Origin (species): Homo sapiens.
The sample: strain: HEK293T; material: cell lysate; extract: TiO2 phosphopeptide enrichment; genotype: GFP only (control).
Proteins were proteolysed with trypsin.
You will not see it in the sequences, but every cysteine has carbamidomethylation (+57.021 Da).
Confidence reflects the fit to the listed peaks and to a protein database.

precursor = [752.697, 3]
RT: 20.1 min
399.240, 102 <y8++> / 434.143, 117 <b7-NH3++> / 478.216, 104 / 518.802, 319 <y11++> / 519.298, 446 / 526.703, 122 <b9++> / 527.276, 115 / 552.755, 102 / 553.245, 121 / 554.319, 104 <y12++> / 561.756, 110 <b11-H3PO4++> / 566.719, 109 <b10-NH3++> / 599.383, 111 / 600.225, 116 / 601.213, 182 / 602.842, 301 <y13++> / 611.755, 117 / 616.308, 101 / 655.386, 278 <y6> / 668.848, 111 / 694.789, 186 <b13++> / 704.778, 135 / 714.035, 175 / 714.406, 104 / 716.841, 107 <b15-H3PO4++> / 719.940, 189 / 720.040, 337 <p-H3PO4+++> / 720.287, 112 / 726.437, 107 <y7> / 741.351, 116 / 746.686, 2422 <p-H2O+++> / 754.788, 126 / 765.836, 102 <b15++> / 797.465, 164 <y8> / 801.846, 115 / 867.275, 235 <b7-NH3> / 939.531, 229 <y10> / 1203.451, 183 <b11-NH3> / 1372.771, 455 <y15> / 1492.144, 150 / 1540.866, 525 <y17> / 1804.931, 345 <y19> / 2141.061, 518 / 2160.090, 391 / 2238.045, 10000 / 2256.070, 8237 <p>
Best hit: QRS[Phospho]PS[Phospho]PAPAPAPAAAAGPPTRK (99%)
Chemical formula: C91H152N30O33P2
Calculated mass: 2255.0613 Da
Bonds covered: 11 of 21
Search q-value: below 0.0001
Protein match: Splicing factor, arginine/serine-rich 19 (SCAF1, Q9H7N4)
Measured neutral mass: 2255.069 Da
Order not shown by the fragments: Q1-S3, P4-S5, P6-A7, P8-A9, G17-K22